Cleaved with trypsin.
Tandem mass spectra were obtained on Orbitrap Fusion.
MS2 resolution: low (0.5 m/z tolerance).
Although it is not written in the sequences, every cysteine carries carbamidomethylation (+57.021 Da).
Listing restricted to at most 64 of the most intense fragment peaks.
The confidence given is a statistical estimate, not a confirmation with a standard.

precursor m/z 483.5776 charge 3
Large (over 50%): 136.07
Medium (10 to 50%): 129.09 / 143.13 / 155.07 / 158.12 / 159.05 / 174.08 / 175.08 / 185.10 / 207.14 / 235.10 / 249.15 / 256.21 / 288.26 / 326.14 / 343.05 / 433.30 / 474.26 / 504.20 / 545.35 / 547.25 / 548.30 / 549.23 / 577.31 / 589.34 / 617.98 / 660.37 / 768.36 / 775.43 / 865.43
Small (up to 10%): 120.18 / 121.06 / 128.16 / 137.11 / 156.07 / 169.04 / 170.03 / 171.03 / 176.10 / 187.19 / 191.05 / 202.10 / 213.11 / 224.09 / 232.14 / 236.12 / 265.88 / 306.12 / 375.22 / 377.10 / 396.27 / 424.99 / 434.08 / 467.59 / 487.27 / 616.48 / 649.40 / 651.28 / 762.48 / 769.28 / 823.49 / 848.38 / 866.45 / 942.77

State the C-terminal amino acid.
Residue: arginine (R).

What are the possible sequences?
WRPHPWGEDLR
Certainty: confident

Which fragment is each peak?
- 175.08: y1
- 288.26: y2
- 577.31: b4
- 326.14: b2-NH3
- 159.05: imm W
- 589.34: y5
- 775.43: y6
- 158.12: y1-NH3
- 202.10: y3^2+

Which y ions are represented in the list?
y1, y2, y3, y5 and y6.

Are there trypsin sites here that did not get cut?
Zero.

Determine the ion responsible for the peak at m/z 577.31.
The peak at m/z 577.31 is b4: the first 4 residues (WRPH), charge 1+.

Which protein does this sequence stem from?
Phosphodiesterase (MSMEG_3492, A0QY08), residues 119 to 129.